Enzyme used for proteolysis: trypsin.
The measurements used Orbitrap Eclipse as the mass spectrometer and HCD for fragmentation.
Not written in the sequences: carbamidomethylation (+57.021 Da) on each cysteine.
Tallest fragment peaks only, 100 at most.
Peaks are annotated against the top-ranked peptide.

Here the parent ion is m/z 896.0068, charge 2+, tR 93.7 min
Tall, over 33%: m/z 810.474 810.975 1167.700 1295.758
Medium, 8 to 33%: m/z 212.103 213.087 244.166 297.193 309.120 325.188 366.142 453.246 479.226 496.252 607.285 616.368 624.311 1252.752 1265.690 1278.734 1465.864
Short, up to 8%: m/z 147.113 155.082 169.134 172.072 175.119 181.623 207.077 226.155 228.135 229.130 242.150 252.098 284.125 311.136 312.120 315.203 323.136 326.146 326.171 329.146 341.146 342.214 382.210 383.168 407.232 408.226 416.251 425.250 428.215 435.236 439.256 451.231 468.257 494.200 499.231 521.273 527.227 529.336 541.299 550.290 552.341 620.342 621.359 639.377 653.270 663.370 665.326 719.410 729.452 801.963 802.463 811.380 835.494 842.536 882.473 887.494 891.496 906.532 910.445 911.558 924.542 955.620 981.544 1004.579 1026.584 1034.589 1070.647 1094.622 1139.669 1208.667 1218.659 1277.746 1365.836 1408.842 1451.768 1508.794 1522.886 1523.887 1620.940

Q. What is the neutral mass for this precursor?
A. (m/z − 1.00728) × 2 = 1789.999 Da.

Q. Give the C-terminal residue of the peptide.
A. K, lysine.

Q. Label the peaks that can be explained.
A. 147.113 is y1 +K, 244.166 is y2 +P, 315.203 is y3 +A, 416.251 is y4 +T, 529.336 is y5 +L, 616.368 is y6 +S, 729.452 is y7 +I, 842.536 is y8 +L, 955.620 is y9 +L, 1070.647 is y10 +D, 1167.700 is y11 +P, 1295.758 is y12 +Q, 1408.842 is y13 +I, 1465.864 is y14 +G, 1522.886 is y15 +G, 810.474 is y16++ +P, 172.072 is b2 +GN, 326.146 is b4 +PG, 383.168 is b5 +G, 496.252 is b6 +I, 624.311 is b7 +Q, 226.155 is y2-H2O, 297.193 is y3-H2O, 1277.746 is y12-H2O, 1278.734 is y12-NH3, 639.377 is y12-H2O++, 801.963 is y16-NH3++, 252.098 is b3-NH3, 309.120 is b4-NH3, 366.142 is b5-NH3, 479.226 is b6-NH3, 607.285 is b7-NH3, 468.257 is a6, 887.494 is prec-NH3++, 155.082 is int(PG), 212.103 is int(NP), 213.087 is int(PD), 228.135 is int(GGI), 242.150 is int(IQ), 325.188 is int(PGGI), 326.171 is int(PDL), 341.146 is int(QPD), 439.256 is int(PDLL), 453.246 is int(PGGIQ), 552.341 is int(PDLLI), 802.463 is y16-NH3++ M+1, 810.975 is y16++ M+1, 1523.887 is y15 M+1

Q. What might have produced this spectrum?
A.
1) GNPGGIQPDLLISLTAPK	98%

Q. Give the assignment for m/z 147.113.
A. The ion observed at m/z 147.113 is y1. It represents the last residue (K), charge 1+.